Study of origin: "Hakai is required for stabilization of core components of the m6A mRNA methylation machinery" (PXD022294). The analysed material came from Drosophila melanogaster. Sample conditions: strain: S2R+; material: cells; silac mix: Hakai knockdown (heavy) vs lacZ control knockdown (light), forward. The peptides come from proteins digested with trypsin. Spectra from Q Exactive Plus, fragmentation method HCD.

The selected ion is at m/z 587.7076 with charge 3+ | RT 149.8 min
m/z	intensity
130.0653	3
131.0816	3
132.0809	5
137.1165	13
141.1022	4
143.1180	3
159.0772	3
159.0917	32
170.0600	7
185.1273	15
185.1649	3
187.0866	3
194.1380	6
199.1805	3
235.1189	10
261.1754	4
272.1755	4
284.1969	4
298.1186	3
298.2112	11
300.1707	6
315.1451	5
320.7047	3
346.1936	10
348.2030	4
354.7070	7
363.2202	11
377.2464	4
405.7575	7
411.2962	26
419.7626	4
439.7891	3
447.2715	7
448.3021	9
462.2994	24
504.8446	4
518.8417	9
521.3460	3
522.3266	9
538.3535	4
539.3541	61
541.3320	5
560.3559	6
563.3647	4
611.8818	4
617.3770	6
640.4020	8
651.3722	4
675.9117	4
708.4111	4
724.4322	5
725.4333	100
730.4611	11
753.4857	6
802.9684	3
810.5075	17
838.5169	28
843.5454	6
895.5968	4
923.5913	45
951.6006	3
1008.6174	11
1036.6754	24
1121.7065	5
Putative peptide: GK(+8)PHLVLGLLWQIIR(+10) - 99%
Modified residues: a heavy SILAC label on K2 and a heavy SILAC label on R15
Formula: C72[13C]12H139N17[15N]6O17
Monoisotopic mass: 1760.0944 Da
Precursor mass error: +3.7 ppm
Bond coverage: 11 of 14
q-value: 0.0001
Neutral mass: 1760.101 Da
Residues the ladder does not order: G1-K2, P3-L5
Matched peaks: 185.1273 (y1 +R(+10)); 298.2112 (y2 +I); 411.2962 (y3 +I); 539.3541 (y4 +Q); 725.4333 (y5 +W); 363.2202 (y5 2+); 838.5169 (y6 +L); 419.7626 (y6 2+); 951.6006 (y7 +L); 1008.6174 (y8 +G); 1121.7065 (y9 +L); 194.1380 (b2 +GK(+8)); 541.3320 (b5 +PHL); 640.4020 (b6 +V); 320.7047 (b6 2+); 753.4857 (b7 +L); 377.2464 (b7 2+); 810.5075 (b8 +G); 405.7575 (b8 2+); 923.5913 (b9 +L); 462.2994 (b9 2+); 1036.6754 (b10 +L); 518.8417 (b10 2+); 611.8818 (b11 2+ +W); 675.9117 (b12 2+ +Q); 521.3460 (y4-H2O); 522.3266 (y4-NH3); 708.4111 (y5-NH3); 354.7070 (y5-NH3 2+); 895.5968 (a9); 235.1189 (int PH); 272.1755 (int LW-CO); 284.1969 (int LGL); 300.1707 (int LW); 315.1451 (int WQ); 348.2030 (int PHL); 447.2715 (int PHLV); 560.3559 (int PHLVL); 617.3770 (int PHLVLG); 159.0917 (W immonium)